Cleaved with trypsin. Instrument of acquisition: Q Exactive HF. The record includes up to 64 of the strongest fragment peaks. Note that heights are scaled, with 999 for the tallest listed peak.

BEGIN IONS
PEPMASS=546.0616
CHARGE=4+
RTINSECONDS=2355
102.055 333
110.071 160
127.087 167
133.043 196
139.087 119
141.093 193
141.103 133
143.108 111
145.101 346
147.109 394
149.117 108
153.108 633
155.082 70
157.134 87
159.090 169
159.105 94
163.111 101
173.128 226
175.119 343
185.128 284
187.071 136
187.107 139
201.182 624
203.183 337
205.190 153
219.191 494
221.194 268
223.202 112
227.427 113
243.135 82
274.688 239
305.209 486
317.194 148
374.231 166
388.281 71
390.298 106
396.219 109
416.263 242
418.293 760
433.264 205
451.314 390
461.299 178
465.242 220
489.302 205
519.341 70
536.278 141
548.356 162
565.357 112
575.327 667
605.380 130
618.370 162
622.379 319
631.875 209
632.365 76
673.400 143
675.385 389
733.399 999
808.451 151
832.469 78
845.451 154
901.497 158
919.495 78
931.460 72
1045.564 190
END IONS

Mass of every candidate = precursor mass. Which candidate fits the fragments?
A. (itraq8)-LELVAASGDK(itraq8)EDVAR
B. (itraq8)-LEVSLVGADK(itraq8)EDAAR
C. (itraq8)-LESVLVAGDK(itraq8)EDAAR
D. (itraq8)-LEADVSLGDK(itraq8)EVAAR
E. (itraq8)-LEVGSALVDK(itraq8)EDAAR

Answer: D

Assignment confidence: 99%
Annotation:
102.055 → imm(E)
175.119 → y1
305.209 → cleaved tag
317.194 → y3
390.298 → a1
416.263 → y4
418.293 → b1
489.302 → y6^2
519.341 → a2
575.327 → y8^2
618.370 → b3
631.875 → y9^2
675.385 → y10^2
733.399 → b4
832.469 → b5
901.497 → b6-H2O
919.495 → b6